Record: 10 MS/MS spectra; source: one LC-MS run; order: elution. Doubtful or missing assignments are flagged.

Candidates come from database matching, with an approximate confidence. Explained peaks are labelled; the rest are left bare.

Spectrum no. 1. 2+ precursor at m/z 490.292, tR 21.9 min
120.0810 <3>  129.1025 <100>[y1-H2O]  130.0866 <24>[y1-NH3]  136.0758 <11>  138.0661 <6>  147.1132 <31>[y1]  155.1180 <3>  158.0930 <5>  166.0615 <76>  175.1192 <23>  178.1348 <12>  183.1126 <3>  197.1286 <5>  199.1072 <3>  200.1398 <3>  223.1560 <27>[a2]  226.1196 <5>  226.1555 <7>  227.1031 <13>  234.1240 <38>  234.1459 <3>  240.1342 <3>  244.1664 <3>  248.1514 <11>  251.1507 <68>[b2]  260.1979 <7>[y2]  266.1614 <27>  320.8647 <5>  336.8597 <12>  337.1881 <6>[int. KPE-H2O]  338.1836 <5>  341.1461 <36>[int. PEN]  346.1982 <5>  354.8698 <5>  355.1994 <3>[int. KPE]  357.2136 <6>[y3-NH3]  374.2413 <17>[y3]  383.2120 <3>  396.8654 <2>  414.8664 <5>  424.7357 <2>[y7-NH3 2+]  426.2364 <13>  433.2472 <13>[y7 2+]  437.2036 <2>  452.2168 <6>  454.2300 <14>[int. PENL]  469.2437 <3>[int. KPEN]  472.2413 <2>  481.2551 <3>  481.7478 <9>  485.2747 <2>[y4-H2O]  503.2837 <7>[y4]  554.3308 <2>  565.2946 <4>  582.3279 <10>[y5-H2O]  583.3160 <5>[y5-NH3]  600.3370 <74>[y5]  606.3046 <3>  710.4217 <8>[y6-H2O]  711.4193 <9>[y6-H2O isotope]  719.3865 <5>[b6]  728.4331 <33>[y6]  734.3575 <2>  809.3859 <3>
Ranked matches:
* IHKPENLK selected as M+1 (near certain, 99%)
Calculated mass: 977.5658 Da; Bond coverage: 7 of 7; Protein: UDP-N-acetylmuramoylalanine--D-glutamate ligase (murD, Q73QS3); Position in protein: 307-314; Measured neutral mass: 978.569 Da (M+1 peak)

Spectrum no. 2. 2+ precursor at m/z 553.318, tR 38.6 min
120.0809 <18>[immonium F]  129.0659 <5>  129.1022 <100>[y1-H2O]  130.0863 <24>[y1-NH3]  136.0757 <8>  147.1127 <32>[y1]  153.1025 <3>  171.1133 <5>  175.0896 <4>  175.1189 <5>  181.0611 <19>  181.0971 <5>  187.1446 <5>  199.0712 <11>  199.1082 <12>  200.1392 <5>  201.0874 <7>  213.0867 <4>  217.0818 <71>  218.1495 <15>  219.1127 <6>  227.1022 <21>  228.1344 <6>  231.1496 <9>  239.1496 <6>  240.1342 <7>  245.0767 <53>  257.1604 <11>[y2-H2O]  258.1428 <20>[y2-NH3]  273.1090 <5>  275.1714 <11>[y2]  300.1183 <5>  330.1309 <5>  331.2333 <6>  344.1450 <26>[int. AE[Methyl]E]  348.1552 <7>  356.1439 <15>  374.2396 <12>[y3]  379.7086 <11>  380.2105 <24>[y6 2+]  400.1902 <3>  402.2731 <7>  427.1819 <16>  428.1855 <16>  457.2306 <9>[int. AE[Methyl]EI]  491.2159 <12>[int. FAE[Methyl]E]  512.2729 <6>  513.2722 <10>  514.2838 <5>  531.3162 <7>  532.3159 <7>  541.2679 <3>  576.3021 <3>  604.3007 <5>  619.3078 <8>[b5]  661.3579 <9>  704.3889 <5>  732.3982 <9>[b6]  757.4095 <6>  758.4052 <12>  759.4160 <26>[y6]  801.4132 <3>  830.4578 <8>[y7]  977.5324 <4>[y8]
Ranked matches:
* KFAE[Methyl]EIVQK (toss-up, 45%)
* KFAEE[Methyl]IVQK (toss-up, 40%)
Protein: Glycine reductase complex selenoprotein GrdB2 (grdB-2, Q73KU8); Position in protein: 325-333; Measured neutral mass: 1104.621 Da

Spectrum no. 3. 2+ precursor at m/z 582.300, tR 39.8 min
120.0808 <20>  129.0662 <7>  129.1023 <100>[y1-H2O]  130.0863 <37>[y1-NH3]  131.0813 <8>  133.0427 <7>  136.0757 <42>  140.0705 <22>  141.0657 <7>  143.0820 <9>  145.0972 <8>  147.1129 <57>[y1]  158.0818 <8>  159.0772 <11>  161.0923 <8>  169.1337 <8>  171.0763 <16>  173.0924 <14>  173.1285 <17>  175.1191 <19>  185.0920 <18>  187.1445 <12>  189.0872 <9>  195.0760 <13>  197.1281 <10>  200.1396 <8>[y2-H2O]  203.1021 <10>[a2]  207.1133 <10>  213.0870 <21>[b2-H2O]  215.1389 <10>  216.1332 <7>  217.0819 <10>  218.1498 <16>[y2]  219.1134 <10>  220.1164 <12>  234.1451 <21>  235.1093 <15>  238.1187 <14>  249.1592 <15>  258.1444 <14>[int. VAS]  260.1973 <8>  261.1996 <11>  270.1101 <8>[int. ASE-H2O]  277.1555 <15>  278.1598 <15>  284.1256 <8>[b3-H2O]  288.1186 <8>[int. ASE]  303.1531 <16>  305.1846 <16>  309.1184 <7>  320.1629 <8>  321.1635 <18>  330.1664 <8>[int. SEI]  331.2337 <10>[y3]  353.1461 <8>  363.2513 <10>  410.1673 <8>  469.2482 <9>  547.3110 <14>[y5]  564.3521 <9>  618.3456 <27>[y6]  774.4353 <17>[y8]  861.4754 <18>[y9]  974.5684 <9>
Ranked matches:
* ETASGVASEIAK selected as M+1 (near certain, 99%)
Calculated mass: 1161.5877 Da; Bond coverage: 7 of 11; Protein: Methyl-accepting chemotaxis protein (TDE_1054, Q73NU8); Position in protein: 678-689; Measured neutral mass: 1162.585 Da (M+1 peak)

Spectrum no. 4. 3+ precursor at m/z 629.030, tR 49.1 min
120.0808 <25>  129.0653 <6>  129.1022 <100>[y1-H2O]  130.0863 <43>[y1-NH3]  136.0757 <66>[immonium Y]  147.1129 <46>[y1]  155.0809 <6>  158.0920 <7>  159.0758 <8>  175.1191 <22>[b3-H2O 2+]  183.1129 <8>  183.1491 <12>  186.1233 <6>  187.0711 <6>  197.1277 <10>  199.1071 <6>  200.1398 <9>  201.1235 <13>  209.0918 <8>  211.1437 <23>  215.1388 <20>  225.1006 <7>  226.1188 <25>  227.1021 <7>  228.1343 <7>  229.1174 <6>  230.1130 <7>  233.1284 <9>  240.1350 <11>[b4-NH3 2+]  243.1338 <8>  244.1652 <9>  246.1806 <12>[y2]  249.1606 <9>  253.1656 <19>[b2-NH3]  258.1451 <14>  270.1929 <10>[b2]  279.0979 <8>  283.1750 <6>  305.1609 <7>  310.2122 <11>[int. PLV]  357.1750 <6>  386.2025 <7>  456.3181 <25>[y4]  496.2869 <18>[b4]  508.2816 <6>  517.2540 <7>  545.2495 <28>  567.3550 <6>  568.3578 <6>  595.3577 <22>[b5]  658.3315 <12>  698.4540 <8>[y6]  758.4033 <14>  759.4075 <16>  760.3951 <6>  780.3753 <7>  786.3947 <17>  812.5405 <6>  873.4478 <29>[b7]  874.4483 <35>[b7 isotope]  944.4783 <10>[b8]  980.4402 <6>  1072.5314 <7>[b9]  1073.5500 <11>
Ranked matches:
* IRPEVYDAQINKPLVK selected as M+2 (near certain, 99%)
Calculated mass: 1882.0676 Da; Bond coverage: 10 of 15; Protein: Right handed beta helix domain-containing protein (TDE_2313, Q73KA6); Position in protein: 778-793; Measured neutral mass: 1884.068 Da (M+2 peak)

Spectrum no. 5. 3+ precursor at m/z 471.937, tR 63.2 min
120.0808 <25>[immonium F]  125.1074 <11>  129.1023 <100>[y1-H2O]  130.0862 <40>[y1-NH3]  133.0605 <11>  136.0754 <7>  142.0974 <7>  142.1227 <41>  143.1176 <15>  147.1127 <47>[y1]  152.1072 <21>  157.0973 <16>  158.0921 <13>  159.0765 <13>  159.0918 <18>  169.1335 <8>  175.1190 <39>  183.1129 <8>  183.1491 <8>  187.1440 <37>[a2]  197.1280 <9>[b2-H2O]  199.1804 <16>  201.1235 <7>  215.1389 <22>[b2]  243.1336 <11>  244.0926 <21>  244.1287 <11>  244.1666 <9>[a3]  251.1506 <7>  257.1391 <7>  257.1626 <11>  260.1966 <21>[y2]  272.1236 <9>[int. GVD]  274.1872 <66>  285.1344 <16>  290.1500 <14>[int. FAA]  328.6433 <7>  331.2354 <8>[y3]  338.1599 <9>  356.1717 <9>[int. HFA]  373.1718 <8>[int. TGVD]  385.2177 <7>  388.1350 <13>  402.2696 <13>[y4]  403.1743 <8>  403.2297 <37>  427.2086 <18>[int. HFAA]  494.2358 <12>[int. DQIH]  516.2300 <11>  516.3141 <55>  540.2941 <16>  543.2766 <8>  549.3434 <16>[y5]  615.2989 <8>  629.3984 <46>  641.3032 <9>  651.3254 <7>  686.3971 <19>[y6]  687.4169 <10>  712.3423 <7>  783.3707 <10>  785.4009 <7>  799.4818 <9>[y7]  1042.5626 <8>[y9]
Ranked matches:
* LTGVDQIHFAALK selected as M+1 (near certain, 99%)
Calculated mass: 1411.7823 Da; Bond coverage: 9 of 12; Protein: PF03932 family protein CutC (cutC, Q73KH5); Position in protein: 193-205; Measured neutral mass: 1412.789 Da (M+1 peak)

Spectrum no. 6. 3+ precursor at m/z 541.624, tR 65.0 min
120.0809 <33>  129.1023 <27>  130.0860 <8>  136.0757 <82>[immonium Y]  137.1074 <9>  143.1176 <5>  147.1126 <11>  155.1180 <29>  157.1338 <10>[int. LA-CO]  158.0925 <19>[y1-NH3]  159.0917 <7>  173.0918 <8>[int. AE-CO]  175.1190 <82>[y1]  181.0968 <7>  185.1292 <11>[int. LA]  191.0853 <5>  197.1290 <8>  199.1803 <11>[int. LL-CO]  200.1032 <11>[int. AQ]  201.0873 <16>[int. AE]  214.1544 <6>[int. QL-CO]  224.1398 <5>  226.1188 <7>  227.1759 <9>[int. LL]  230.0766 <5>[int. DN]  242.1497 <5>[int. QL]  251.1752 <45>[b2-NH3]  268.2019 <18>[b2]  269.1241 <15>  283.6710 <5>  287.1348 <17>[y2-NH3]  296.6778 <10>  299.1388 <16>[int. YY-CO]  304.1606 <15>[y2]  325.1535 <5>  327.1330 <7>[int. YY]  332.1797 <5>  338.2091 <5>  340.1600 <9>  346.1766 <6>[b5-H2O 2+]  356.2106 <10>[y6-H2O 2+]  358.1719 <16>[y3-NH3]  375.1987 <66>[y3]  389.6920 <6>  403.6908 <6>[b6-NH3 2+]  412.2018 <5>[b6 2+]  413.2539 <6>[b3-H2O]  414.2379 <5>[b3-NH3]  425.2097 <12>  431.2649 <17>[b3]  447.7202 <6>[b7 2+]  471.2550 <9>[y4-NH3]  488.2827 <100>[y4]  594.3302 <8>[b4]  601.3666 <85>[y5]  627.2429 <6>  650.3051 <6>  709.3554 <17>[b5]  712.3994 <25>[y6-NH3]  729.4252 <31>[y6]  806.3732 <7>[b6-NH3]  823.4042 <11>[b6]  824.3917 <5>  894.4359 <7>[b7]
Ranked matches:
* [Delta:H(2)C(2)]-LKYYDNAQLLAER (very likely, 85%)
Calculated mass: 1621.8464 Da; Bond coverage: 11 of 12; Protein: Cytoplasmic filament protein A (cfpA, Q73PF7); Position in protein: 390-402; Measured neutral mass: 1621.850 Da

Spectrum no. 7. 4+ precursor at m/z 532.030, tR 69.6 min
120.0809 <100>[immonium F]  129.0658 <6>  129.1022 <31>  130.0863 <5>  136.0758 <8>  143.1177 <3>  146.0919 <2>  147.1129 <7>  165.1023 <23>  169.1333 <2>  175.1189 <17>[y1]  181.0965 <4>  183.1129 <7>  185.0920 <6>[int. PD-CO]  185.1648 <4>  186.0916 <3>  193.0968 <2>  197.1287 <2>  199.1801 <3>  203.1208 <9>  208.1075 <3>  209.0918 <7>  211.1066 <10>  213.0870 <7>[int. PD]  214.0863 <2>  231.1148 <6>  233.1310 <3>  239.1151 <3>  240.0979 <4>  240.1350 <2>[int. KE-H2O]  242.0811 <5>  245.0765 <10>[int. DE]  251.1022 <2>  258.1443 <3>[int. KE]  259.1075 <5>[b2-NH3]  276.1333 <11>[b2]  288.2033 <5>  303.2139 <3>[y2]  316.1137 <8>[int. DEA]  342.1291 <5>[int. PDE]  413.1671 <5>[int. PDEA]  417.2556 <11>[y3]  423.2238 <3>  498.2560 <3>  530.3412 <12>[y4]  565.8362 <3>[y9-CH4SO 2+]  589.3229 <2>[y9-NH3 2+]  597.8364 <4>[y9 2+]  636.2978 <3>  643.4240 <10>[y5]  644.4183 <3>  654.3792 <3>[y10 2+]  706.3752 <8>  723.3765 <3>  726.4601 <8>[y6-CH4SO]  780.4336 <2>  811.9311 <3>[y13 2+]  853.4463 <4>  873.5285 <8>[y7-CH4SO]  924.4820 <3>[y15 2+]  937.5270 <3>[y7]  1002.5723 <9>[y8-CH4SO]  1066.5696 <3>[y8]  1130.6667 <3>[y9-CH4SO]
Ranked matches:
* FQQPDEALKEFM[Oxidation]LLNKR selected as M+2 (near certain, 99%)
Calculated mass: 2122.0881 Da; Bond coverage: 11 of 16; Protein: TPR domain protein (TDE_1125, Q73NM7); Position in protein: 115-131; Measured neutral mass: 2124.091 Da (M+2 peak)

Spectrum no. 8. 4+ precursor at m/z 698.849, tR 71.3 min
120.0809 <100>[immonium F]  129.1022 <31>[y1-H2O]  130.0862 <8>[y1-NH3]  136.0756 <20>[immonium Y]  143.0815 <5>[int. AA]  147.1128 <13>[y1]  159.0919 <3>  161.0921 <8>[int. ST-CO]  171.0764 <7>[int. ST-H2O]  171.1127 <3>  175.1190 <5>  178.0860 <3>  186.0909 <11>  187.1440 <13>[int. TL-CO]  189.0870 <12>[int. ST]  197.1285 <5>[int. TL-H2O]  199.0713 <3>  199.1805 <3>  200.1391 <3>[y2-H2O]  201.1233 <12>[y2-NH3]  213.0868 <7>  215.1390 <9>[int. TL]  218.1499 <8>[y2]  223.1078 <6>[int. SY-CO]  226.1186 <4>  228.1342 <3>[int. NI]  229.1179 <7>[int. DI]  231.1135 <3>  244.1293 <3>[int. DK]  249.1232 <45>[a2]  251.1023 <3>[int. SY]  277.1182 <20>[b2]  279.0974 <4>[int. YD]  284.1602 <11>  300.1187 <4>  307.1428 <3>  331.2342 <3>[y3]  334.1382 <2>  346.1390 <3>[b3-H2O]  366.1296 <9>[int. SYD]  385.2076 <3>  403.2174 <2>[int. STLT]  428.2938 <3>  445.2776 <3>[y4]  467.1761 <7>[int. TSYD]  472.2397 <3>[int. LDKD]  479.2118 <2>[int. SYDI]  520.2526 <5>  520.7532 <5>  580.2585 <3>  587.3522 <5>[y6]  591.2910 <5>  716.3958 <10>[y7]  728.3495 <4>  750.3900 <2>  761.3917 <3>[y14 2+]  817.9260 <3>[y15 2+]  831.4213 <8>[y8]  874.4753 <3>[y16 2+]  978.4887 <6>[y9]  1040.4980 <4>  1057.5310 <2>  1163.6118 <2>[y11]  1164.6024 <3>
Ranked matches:
* FESTLTSYDILDKDGKFDEAANIAK selected as M+1 (near certain, 99%)
Calculated mass: 2790.3600 Da; Bond coverage: 13 of 24; Protein: Peptide ABC transporter, peptide-binding protein OppA (oppA, Q73NT1); Position in protein: 357-381; Measured neutral mass: 2791.367 Da (M+1 peak)

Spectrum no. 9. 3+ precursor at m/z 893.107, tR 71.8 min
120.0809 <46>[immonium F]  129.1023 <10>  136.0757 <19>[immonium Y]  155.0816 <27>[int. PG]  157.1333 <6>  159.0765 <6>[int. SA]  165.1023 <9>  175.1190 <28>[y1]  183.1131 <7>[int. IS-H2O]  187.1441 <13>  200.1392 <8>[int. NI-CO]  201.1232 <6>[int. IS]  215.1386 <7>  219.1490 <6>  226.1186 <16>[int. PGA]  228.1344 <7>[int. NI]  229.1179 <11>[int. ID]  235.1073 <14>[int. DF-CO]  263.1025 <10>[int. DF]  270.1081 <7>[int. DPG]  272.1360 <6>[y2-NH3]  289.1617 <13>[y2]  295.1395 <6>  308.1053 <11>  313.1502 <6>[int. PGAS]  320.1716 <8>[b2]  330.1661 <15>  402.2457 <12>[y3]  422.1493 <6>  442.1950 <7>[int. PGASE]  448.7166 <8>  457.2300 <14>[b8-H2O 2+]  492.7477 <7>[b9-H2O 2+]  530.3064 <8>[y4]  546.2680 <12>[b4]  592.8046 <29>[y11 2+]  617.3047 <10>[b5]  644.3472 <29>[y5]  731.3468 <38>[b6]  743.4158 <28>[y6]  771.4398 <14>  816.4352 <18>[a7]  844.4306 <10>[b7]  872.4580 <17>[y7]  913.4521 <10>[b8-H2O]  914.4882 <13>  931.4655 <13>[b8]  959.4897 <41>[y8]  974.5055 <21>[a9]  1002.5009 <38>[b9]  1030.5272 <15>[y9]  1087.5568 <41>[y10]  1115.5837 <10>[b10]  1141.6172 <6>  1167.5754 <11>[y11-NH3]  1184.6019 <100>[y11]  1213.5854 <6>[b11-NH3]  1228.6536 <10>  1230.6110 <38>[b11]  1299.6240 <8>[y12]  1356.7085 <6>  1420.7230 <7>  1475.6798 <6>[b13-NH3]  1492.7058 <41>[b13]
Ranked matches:
* RYPEANISAIDFDPGASEVNQLNR selected as M+1 (near certain, 99%)
Calculated mass: 2675.2940 Da; Bond coverage: 21 of 23; Protein: CoA-substrate-specific enzyme activase domain protein (TDE_1695, Q73M16); Position in protein: 1459-1482; Measured neutral mass: 2676.299 Da (M+1 peak)

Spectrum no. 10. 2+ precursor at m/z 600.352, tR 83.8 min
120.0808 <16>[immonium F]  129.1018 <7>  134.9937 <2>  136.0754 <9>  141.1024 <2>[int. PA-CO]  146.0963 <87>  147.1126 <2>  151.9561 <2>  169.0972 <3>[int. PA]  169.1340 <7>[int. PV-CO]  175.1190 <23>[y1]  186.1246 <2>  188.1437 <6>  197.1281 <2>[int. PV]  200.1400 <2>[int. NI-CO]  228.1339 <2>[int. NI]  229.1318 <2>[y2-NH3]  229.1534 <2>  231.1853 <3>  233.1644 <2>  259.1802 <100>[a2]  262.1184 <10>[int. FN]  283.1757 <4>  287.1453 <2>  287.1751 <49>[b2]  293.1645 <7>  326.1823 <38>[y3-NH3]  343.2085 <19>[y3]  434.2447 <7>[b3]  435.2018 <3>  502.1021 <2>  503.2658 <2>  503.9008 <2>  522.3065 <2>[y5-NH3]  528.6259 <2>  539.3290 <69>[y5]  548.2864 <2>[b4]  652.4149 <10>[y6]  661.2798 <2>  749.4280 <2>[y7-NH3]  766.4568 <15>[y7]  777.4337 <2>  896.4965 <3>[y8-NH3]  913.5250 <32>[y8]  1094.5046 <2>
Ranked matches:
* [Delta:H(2)C(2)]-IFFNIPVPAR (very likely, 90%)
Calculated mass: 1198.6863 Da; Bond coverage: 6 of 9; Protein: Chemotaxis protein CheW (cheW-1, F7IUZ1); Position in protein: 86-95; Measured neutral mass: 1198.689 Da

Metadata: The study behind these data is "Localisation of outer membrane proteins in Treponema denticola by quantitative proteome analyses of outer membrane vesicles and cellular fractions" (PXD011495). Sample species: Treponema denticola ATCC 35405. Experimental condition: strain: ATCC 35405. The proteins had been digested by trypsin. Instrument | Q Exactive.